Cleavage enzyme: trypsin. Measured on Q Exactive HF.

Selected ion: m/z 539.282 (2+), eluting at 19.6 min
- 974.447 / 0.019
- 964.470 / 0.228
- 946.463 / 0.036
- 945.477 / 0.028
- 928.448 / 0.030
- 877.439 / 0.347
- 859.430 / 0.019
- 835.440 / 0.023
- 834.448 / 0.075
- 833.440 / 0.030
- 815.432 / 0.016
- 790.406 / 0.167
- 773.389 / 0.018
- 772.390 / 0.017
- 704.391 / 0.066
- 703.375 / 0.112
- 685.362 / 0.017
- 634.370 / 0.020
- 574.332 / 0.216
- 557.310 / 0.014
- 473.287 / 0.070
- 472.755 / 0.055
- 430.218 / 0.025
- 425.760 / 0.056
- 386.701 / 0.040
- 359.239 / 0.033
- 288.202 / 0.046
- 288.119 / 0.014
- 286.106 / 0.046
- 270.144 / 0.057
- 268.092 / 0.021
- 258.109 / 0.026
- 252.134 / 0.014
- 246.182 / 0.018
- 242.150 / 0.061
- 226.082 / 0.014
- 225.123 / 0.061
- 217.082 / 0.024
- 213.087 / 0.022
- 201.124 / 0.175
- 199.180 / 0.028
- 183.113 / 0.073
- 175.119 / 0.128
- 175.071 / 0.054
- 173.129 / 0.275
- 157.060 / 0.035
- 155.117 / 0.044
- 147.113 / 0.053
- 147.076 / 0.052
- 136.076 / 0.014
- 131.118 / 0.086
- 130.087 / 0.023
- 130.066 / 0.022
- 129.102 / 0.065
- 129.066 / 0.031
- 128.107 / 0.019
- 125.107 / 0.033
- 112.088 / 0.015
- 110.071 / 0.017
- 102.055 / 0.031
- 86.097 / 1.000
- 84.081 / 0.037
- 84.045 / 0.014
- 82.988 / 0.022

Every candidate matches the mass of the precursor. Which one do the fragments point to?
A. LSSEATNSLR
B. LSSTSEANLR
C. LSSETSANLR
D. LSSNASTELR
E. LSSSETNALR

Result: E, LSSSETNALR. b and y ions that find a matching peak: 6 for A, 7 for B, 7 for C, 6 for D and 10 for E.

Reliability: firm
Fragment annotation: 86.097 = immonium L/I | 877.439 = y8 | 173.129 = a2 | 964.470 = y9 | 574.332 = y5 | 201.124 = b2 | 790.406 = y7 | 175.119 = y1 | 703.375 = y6 | 183.113 = b2-H2O | 473.287 = y4 | 270.144 = b3-H2O | 175.071 = internal SS | 147.076 = internal SS-CO | 288.202 = y2 | 386.701 = y7-H2O²⁺ | 946.463 = y9-H2O | 157.060 = internal SS-H2O | 359.239 = y3 | 102.055 = immonium E | 430.218 = y8-H2O²⁺ | 217.082 = internal SE | 859.430 = y8-H2O | 685.362 = y6-H2O | 772.390 = y7-H2O | 112.088 = immonium R-NH3 | 84.045 = immonium E-H2O | 557.310 = y5-NH3